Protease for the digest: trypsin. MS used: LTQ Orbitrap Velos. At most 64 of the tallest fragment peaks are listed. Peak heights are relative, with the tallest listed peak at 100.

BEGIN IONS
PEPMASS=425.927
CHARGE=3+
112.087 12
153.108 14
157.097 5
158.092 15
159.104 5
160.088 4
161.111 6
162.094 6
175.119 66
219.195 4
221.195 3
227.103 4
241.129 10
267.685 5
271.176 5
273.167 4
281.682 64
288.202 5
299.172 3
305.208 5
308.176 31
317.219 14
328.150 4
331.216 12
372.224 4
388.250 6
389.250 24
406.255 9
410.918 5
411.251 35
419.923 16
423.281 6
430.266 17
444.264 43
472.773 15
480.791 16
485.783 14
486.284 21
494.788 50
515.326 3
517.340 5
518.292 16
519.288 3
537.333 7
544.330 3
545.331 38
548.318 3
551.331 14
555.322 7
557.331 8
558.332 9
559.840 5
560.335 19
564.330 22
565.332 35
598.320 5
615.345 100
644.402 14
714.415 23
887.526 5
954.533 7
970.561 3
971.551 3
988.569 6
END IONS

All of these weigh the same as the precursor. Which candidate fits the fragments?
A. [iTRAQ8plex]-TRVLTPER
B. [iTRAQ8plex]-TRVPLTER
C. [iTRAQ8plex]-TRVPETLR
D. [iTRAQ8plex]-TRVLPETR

C
Matching b and y ions: 8 for A, 9 for B, 15 for C and 8 for D.

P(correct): 0.99
Fragment assignments: Imm-R-NH3 = 112.087, y1-NH3+ = 158.092, y1+ = 175.119, internal PE = 227.103, y2-NH3+ = 271.176, b2-NH3++ = 273.167, b2++ = 281.682, y2+ = 288.202, y5-H2O++ = 299.172, y5++ = 308.176, internal PET = 328.150, b3++ = 331.216, y3-NH3+ = 372.224, y3+ = 389.250, b1+ = 406.255, p-H2O+++ = 419.923, b5++ = 444.264, b6-H2O++ = 485.783, b6++ = 494.788, y4+ = 518.292, b2-NH3+ = 545.331, b7++ = 551.331, y5-NH3+ = 598.320, y5+ = 615.345, b3-NH3+ = 644.402, y6+ = 714.415, b5+ = 887.526, b6-H2O+ = 970.561, b6-NH3+ = 971.551, b6+ = 988.569